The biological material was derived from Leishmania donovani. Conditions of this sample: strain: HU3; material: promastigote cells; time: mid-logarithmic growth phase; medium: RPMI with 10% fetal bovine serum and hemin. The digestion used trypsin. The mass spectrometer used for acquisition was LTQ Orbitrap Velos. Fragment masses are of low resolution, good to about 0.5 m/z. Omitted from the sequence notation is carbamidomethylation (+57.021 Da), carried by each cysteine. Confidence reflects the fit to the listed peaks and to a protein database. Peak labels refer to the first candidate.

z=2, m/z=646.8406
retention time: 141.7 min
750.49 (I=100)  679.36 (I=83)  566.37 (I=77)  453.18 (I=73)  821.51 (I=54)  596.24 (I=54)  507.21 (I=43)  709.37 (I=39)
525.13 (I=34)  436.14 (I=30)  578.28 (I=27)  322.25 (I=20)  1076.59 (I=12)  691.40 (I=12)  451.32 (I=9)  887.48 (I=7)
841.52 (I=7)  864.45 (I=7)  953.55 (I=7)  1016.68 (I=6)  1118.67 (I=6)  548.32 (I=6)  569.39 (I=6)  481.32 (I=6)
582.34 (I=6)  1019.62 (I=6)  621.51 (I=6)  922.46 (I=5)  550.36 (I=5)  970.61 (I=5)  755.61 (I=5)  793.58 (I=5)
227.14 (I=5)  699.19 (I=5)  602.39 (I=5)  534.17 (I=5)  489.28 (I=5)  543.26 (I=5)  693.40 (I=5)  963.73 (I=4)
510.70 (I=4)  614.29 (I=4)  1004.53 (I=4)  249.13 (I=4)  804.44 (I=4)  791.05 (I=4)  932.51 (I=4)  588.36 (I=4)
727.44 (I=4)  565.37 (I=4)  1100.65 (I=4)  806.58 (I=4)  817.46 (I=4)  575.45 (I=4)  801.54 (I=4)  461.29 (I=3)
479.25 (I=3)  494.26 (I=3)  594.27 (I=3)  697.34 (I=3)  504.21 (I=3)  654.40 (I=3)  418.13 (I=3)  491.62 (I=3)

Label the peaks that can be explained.
y2 = 322.25; y3-17 = 436.14; y3 = 453.18; b6 = 543.26; y4-18 = 548.32; y4 = 566.37; y11^2+ = 582.34; b7-18 = 596.24; b7 = 614.29; y5 = 679.36; b8-18 = 709.37; b8 = 727.44; y6 = 750.49; y7-17 = 804.44; y7 = 821.51; y8 = 922.46; b10-18 = 953.55; y9 = 1019.62; y10 = 1076.59; b11-18 = 1100.65; b11 = 1118.67

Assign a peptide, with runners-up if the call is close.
{"ESGPTAAIIMFR": "confident, 99%"}

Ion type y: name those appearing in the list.
y2, y3, y4, y5, y6, y7, y8, y9, y10 and y11.

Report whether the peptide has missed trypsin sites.
Zero missed sites.

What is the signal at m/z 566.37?
The ion at m/z 566.37 is y4, corresponding to the last 4 residues (IMFR), charge 1+.

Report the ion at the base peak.
The peak at m/z 750.49 belongs to y6, i.e. the last 6 residues (AIIMFR), charge 1+.